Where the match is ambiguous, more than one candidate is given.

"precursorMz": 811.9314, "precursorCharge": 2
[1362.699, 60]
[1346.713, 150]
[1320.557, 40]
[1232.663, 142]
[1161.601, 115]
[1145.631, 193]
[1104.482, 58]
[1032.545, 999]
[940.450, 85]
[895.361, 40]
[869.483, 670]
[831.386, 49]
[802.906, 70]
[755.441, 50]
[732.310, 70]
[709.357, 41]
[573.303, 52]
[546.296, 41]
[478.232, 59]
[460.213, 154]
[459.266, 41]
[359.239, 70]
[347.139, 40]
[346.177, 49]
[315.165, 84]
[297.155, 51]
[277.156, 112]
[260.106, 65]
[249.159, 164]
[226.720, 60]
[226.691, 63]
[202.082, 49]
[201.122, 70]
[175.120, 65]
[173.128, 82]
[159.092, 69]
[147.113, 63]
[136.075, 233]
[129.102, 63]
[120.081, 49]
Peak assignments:
175.12 y1
359.24 y3
755.44 y7
869.48 y9
1032.55 y10
1145.63 y11
1232.66 y12
1346.71 y13
277.16 b2
478.23 b4
460.21 b4-18
573.30 b5-18
249.16 a2
173.13 int SL-28
201.12 int SL
202.08 int NS
297.16 int LNS-18
315.17 int LNS
136.08 immonium Y
Potential peptides: {"YLNSLYGGGPEIAIR": "confident, 99%"}
Mods: none; Elemental formula: C74H115N19O22; Precursor error: +1.1 ppm; Matched intensity: 74%; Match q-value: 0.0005; Source protein: Ubiquitin carboxyl-terminal hydrolase 20 (USP20, Q9Y2K6); Residues: 875-889; Organism: Homo sapiens; Precursor neutral mass: 1621.848 Da

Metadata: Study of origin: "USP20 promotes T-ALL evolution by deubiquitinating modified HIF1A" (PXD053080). The sample was sourced from Homo sapiens. Sample details: material: cell lysate immunoprecipitate; genotype: USP20-Flag overexpression; treatment: anti-Flag (USP20-Flag) pull-down. The proteins underwent trypsin digestion. Instrument = Orbitrap Exploris 480. The peak lists were processed by MaxQuant, which moves fragments of known charge to their 1+ m/z.